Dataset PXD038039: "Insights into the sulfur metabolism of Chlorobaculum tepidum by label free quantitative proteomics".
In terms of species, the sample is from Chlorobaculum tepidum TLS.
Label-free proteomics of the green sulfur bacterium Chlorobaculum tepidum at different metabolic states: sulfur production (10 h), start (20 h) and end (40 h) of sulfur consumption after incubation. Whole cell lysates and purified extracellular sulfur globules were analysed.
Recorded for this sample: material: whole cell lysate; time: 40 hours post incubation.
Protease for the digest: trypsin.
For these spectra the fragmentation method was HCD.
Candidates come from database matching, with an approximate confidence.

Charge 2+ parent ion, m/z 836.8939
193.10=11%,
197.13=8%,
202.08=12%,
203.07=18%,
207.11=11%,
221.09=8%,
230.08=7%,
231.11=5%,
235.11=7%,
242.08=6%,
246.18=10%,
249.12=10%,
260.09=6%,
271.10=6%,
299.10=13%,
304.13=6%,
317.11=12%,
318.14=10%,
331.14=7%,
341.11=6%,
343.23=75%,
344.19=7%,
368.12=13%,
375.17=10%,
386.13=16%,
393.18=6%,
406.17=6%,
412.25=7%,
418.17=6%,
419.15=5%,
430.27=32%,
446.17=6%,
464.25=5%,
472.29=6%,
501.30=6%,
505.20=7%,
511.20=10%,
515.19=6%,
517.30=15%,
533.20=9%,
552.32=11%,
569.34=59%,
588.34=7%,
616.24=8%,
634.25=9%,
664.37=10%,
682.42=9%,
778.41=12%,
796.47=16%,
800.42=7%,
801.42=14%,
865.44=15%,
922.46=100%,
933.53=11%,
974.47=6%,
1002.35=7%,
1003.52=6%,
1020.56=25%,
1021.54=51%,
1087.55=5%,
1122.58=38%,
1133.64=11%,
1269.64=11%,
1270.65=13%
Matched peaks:
m/z 197.13: int. PV
m/z 202.08: int. SN
m/z 203.07: b2
m/z 207.11: int. SF-CO
m/z 230.08: int. DGG
m/z 231.11: int. FT-H2O
m/z 235.11: int. SF
m/z 242.08: b3-H2O
m/z 246.18: y2
m/z 249.12: int. FT
m/z 260.09: b3
m/z 299.10: b4-H2O
m/z 317.11: b4
m/z 343.23: y3
m/z 386.13: b5-H2O
m/z 393.18: int. GSFT
m/z 406.17: int. GSNF
m/z 412.25: y4-H2O
m/z 430.27: y4
m/z 517.30: y5
m/z 533.20: b6-H2O
m/z 634.25: b7-H2O
m/z 664.37: y6
m/z 778.41: y7
m/z 865.44: y8
m/z 922.46: y9
m/z 1003.52: y10-H2O
m/z 1021.54: y10
m/z 1122.58: y11
m/z 1269.64: y12
m/z 1270.65: y12 isotope
Leading candidate: SDGGSFTVGSNFSSPVK - 0.99
Molecular formula: C72H109N19O27 | Matched intensity: 62% | Cleavages seen: 14 of 16 | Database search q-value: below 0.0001 | From protein: Calcineurin-like phosphoesterase domain-containing protein (CT0725, Q8KEG4) | Stretches of unproven order: S1-D2, V16-K17